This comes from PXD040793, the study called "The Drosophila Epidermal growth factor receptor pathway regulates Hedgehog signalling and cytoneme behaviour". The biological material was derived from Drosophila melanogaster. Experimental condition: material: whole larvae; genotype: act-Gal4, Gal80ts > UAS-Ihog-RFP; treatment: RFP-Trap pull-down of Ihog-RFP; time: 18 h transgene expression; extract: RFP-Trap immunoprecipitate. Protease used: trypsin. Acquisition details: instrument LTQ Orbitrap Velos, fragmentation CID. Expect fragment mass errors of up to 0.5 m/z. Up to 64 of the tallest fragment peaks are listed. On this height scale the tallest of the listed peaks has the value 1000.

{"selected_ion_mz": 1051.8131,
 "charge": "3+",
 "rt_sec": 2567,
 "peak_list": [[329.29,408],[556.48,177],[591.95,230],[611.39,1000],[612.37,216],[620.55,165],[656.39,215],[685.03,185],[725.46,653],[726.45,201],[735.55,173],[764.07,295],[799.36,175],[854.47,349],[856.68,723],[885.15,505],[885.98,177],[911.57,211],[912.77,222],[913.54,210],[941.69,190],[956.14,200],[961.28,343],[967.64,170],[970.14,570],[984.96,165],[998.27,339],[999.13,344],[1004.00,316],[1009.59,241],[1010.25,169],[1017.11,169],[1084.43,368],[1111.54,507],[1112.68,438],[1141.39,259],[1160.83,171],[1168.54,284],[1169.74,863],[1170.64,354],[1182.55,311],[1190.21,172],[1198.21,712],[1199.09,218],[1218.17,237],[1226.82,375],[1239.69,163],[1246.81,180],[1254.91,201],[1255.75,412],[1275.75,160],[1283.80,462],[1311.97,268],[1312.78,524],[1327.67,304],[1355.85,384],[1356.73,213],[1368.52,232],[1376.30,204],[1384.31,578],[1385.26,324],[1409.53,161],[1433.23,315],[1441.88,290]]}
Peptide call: AGGSNGSNNGNNNNLNQSAE(+57.02)AGSIENPGKPGR (50%); else AGGSNGSNNGNNNNLNQSAEAGSIE(+57.02)NPGKPGR (15%); else something unlisted (35%)
Observed mass: 3152.417 Da
Assignments (best match): 329.29: y3+ | 556.48: y11++ | 591.95: y12++ | 611.39: y6+ | 612.37: y6+ isotope | 685.03: y13++ | 725.46: y7+ | 726.45: y7+ isotope | 764.07: y15++ | 799.36: b10-NH3+ or y23+++ | 854.47: y8+ | 885.15: y17++ | 941.69: y18++ | 961.28: y28+++ | 967.64: y9+ | 1111.54: y11+ | 1141.39: b13-NH3+ or b24-H2O++ | 1169.74: y22++ | 1182.55: y12+ | 1198.21: y23++ | 1355.85: y26++ | 1368.52: b15-NH3+ or y13+ | 1384.31: y27++